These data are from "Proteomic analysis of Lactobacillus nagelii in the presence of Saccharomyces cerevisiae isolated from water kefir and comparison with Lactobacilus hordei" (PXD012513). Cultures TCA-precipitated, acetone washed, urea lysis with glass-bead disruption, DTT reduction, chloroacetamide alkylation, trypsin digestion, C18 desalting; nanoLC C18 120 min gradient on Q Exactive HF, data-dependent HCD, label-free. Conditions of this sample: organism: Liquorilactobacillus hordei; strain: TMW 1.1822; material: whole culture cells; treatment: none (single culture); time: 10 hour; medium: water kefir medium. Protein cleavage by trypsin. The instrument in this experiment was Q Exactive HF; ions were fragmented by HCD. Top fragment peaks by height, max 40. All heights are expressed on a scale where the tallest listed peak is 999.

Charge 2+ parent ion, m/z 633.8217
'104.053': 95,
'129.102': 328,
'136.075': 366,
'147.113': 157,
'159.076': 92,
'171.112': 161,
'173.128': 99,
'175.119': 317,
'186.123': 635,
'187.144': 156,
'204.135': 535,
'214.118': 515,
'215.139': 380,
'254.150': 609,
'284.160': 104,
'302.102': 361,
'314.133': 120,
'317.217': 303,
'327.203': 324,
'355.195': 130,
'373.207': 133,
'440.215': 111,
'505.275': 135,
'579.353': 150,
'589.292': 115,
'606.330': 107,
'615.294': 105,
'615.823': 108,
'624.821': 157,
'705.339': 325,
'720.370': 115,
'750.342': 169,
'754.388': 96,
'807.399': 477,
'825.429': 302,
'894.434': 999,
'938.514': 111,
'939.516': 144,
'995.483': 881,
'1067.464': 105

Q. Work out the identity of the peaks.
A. y_1 +K at 147.11; y_2 +G at 204.14; y_3 +I at 317.22; y_5 +GM at 505.28; y_6 +T at 606.33; y_7 +N at 720.37; y_8 +S at 807.40; y_9 +S at 894.43; y_10 +T at 995.48; b_2 +AS at 159.08; b_4 +LT at 373.21; y_1-H2O at 129.10; y_2-H2O at 186.12; b_3-H2O at 254.15; b_4-H2O at 355.20; precursor-H2O(2+) at 624.82; IG internal at 171.11; LT-CO internal at 187.14; LT internal at 215.14; imm(M) at 104.05

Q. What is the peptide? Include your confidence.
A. ASLTSSNTGMIGK
Match confidence: almost certain

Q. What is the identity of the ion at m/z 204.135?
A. The peak at m/z 204.135 comes from y_2, that is, the last 2 residues (GK), charge 1+.

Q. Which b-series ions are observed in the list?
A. b2 and b4.